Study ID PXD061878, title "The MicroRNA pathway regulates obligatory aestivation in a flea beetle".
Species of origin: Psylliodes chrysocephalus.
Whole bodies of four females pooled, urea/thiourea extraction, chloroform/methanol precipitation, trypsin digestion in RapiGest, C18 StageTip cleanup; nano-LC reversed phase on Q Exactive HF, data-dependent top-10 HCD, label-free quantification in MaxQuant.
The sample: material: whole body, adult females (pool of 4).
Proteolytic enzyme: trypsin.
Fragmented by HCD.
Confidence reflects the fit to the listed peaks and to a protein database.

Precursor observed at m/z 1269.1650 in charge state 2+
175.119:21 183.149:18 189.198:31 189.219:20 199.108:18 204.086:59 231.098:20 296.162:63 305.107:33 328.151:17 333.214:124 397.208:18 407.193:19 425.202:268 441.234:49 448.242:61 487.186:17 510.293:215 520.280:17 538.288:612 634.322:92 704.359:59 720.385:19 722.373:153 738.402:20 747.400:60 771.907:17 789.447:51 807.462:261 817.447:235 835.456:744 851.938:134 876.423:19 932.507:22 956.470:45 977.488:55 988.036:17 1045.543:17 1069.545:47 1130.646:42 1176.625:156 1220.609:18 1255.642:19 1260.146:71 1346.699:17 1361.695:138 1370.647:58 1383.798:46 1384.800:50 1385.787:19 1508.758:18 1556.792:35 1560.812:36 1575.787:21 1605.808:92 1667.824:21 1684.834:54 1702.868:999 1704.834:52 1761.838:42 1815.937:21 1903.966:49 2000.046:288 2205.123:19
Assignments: [(199.108, "PT internal"), (231.098, "TE internal"), (296.162, "b3"), (328.151, "PTE internal"), (333.214, "y3"), (397.208, "a4"), (407.193, "b4-H2O"), (425.202, "b4"), (441.234, "PTEL internal"), (448.242, "y4"), (510.293, "a5"), (520.280, "b5-H2O"), (538.288, "b5"), (634.322, "y5"), (704.359, "b7-H2O"), (722.373, "b7"), (747.400, "y6"), (807.462, "a8"), (817.447, "b8-H2O"), (835.456, "b8"), (851.938, "y15^2"), (932.507, "b9"), (977.488, "y8"), (1176.625, "b11"), (1260.146, "precursor-H2O^2"), (1361.695, "y12"), (1508.758, "y13"), (1560.812, "b15"), (1605.808, "y14"), (1684.834, "y15-H2O"), (1702.868, "y15"), (1815.937, "y16"), (2000.046, "y18"), (2205.123, "b20")]
Ranked matches:
1. PPTELPSLPPFPTSVTELWDSVK - 0.99
Modifications: none
Precursor mass error: +2.1 ppm
Share of listed intensity explained: 85%
Bond coverage: 13 of 22
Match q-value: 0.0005
Specificity: one end was not made by the enzyme